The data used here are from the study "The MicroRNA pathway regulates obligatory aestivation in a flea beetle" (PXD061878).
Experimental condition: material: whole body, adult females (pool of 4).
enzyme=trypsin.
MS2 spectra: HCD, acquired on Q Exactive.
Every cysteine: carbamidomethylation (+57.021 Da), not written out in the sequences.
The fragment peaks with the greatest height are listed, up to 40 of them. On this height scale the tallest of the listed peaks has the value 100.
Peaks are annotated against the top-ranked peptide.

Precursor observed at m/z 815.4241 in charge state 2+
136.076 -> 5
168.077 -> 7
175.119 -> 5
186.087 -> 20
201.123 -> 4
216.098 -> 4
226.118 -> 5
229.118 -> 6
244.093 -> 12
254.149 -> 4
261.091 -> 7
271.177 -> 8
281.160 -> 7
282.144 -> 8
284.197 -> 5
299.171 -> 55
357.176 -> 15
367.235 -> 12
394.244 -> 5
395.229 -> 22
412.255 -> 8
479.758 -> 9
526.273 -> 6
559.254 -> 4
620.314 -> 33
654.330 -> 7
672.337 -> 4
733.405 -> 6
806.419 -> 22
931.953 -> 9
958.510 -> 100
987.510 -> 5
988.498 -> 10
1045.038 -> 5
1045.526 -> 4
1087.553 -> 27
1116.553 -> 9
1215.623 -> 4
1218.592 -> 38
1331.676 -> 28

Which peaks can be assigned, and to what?
ion	m/z
y1	175.119
y5	620.314
y6	733.405
y8	958.510
y8++	479.758
y9	1087.553
y10	1218.592
y11	1331.676
b2	186.087
b3	299.171
b4	412.255
b6	672.337
b2-H2O	168.077
b3-H2O	281.160
b3-NH3	282.144
b4-H2O	394.244
b4-NH3	395.229
b5-NH3	526.273
b6-H2O	654.330
a3	271.177
precursor-H2O++	806.419
internal PQ	226.118
internal ME	261.091
internal GII	284.197

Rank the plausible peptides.
QGIIMEPQLPSNFR
Reliability: 99%

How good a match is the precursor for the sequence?
The error is -0.5 ppm, given a calculated m/z of 815.4245.

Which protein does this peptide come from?
Titin (PSYICH_LOCUS13344, A0A9P0D1M7), residues 3615 to 3628.